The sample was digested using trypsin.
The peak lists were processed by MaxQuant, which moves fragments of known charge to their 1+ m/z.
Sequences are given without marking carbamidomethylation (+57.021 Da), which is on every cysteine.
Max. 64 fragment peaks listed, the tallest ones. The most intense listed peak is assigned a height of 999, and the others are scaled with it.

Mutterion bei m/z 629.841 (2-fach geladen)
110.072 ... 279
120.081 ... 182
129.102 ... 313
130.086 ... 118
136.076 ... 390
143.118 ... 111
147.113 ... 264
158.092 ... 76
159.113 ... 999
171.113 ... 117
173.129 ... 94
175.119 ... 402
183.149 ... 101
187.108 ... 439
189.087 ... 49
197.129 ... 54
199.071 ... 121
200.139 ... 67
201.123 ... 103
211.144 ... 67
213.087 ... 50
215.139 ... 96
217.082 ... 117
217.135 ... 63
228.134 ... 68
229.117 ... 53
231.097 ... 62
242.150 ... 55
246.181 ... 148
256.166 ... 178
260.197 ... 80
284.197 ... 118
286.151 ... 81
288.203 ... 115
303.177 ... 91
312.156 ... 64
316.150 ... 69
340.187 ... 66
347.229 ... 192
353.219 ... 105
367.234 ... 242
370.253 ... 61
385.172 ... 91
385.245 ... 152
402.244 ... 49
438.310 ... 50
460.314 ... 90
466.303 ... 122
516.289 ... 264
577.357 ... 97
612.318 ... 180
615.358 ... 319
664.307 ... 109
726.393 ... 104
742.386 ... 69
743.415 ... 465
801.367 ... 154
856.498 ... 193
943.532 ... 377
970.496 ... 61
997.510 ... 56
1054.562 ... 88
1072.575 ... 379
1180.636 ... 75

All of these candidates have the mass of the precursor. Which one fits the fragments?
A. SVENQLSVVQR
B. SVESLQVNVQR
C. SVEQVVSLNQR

Choice B (SVESLQVNVQR). Matching b and y ions: 7 for A, 11 for B and 6 for C.

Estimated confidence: confident
Matched peaks:
- y1-NH3, 158.092
- a2, 159.113
- internal-SL-CO, 173.129
- y1, 175.119
- b2, 187.108
- internal-ES-CO, 189.087
- internal-ES-H2O, 199.071
- internal-QV-CO, 200.139
- internal-SL, 201.123
- internal-ES, 217.082
- internal-QV, 228.134
- internal-VE, 229.117
- internal-LQ, 242.150
- y2-NH3, 286.151
- y2, 303.177
- b3, 316.150
- b4-H2O, 385.172
- y3, 402.244
- y4, 516.289
- y5, 615.358
- y6-NH3, 726.393
- y6, 743.415
- y7, 856.498
- y8, 943.532
- y9-H2O, 1054.562
- y9, 1072.575